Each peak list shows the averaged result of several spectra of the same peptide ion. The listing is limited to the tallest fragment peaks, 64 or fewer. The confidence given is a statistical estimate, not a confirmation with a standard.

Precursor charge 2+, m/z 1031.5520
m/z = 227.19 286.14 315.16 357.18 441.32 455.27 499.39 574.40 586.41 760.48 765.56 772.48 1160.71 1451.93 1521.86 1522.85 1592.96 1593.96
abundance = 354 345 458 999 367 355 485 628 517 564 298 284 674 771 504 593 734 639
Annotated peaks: 357.18 -> b4, 499.39 -> y5-H2O, 574.40 -> y6, 760.48 -> y7, 1521.86 -> y16, 1522.85 -> y16 iso1, 1592.96 -> y17, 1593.96 -> y17 iso1
Call: AGDIIAASGFGAGLTWGSAIVK
Match confidence: 0.60
Other candidates: anything else (0.40)

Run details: Sample origin: Zea mays. Fragmentation by HCD. Expect fragment mass errors of up to 0.5 m/z.